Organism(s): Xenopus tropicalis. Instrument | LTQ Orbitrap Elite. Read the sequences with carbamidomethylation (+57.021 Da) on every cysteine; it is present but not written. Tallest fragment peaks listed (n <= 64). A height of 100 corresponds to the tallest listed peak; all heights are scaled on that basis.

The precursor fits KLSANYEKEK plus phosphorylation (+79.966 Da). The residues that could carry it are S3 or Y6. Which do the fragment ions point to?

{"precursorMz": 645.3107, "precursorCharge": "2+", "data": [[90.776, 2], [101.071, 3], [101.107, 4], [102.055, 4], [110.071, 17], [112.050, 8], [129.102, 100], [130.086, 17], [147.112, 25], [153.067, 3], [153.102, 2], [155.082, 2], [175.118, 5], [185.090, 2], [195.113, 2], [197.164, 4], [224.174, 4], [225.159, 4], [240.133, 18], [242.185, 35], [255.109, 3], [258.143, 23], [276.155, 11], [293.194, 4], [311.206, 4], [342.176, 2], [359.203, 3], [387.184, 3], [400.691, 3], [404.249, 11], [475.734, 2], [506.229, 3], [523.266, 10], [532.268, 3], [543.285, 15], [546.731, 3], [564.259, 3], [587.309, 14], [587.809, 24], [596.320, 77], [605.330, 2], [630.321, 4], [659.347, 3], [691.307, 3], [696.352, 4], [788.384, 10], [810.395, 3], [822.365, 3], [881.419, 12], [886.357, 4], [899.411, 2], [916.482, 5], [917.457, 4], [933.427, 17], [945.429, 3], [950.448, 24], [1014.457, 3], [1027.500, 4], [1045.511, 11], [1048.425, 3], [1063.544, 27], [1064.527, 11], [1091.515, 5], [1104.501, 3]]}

KLS[Phospho]ANYEKEK, with S3 as the site. On the basis of y5 at 696.352, y6 at 810.395 and y7 at 881.419, the site that fits is S3, not Y6.

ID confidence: 0.99
Assigned peaks: 101.107 (a1) | 102.055 (immonium E) | 129.102 (y1-18) | 130.086 (y1-17) | 147.112 (y1) | 224.174 (b2-18) | 225.159 (b2-17) | 242.185 (b2) | 258.143 (y2-18) | 276.155 (y2) | 311.206 (b3-98) | 387.184 (int EKE) | 404.249 (y3) | 475.734 (y8-98(2+)) | 523.266 (b9-98(2+)) | 532.268 (y9-98(2+)) | 596.320 (parent-98(2+)) | 659.347 (b6-98) | 696.352 (y5) | 788.384 (b7-98) | 810.395 (y6) | 881.419 (y7) | 886.357 (b7) | 916.482 (b8-98) | 950.448 (y8-98) | 1014.457 (b8) | 1045.511 (b9-98) | 1048.425 (y8) | 1063.544 (y9-98)